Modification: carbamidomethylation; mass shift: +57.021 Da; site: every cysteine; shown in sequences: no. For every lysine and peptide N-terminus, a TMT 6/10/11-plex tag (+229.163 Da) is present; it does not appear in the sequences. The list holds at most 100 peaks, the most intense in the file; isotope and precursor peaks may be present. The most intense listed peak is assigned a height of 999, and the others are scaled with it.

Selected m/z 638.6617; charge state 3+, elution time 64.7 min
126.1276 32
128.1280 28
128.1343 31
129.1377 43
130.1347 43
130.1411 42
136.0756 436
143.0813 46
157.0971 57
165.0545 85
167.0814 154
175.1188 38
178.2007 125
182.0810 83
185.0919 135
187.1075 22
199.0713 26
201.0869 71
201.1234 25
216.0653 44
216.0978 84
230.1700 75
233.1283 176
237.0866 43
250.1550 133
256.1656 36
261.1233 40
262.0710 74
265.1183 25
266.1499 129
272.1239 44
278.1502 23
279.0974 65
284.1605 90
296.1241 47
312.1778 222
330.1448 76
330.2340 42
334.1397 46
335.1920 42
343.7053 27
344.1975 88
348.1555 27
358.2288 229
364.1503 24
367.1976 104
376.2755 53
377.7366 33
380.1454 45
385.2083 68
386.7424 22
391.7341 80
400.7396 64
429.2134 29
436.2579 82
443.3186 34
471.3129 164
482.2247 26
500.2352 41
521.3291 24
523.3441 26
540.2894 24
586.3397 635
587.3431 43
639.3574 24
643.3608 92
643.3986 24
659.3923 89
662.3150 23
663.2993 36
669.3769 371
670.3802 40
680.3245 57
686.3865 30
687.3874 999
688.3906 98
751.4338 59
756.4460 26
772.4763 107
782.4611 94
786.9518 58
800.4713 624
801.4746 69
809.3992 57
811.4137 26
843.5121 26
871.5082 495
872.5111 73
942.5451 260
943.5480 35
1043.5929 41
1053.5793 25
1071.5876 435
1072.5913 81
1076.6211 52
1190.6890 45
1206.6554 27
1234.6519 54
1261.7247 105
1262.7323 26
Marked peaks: 182.0810 [y1 +Y]; 296.1241 [y2 +N]; 680.3245 [y6]; 358.2288 [b1 +Q]; 471.3129 [b2 +I]; 586.3397 [b3 +D]; 687.3874 [b4 +T]; 800.4713 [b5 +L]; 871.5082 [b6 +A]; 942.5451 [b7 +A]; 1071.5876 [b8 +E]; 1234.6519 [b9 +Y]; 279.0974 [y2-NH3]; 380.1454 [y3-NH3]; 662.3150 [y6-H2O]; 663.2993 [y6-NH3]; 669.3769 [b4-H2O]; 782.4611 [b5-H2O]; 1053.5793 [b8-H2O]; 330.2340 [a1]; 443.3186 [a2]; 659.3923 [a4]; 772.4763 [a5]; 843.5121 [a6]; 1043.5929 [a8]; 1206.6554 [a9]; 143.0813 [internal-AA]; 157.0971 [internal-PS-CO]; 167.0814 [internal-PS-H2O]; 185.0919 [internal-PS]; 187.1075 [internal-SV]; 201.0869 [internal-AE]; 201.1234 [internal-VT]; 216.0978 [internal-TN]; 233.1283 [internal-YP-CO]; 256.1656 [internal-LAA]; 261.1233 [internal-YP]; 266.1499 [internal-PSV-H2O]; 272.1239 [internal-AAE]; 284.1605 [internal-PSV]; 330.1448 [internal-YPS-H2O]; 348.1555 [internal-YPS]; 364.1503 [internal-AEY]; 385.2083 [internal-LAAE]; 136.0756 [immonium Y]; 230.1700 [intact tag]; 126.1276 [reporter]; 128.1280 [reporter]; 128.1343 [reporter]; 129.1377 [reporter]; 130.1347 [reporter]; 130.1411 [reporter]; 587.3431 [b3 13C]; 670.3802 [b4-H2O 13C]; 688.3906 [b4 13C]; 801.4746 [b5 13C]; 872.5111 [b6 13C]; 943.5480 [b7 13C]; 1072.5913 [b8 13C]
Candidates, best first:
- QIDTLAAEYPSVTNY (99%)
Elemental formula: C83[13C]4H133N18[15N]O29; Calculated monoisotopic mass: 1912.9621 Da; Precursor error: +0.6 ppm; Backbone bonds with an ion: 11 of 14; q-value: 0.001; Protein match: Carbamoyl-phosphate synthase [ammonia], mitochondrial (Cps1, Q8C196); Protein positions: 943-957; Precursor neutral mass: 1912.963 Da; Specificity: one end was not made by the enzyme

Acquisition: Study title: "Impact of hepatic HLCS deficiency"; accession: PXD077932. Sample origin: Mus musculus. Sample details: run type: fraction series; material: liver; genotype: Hlcs floxed; time: 24 h fasted; tmt mix: eGFP-injected control and iCre-injected Hlcs liver knockout; fraction: 16. For digestion, trypsin was used. Acquired on Orbitrap Fusion Lumos with HCD.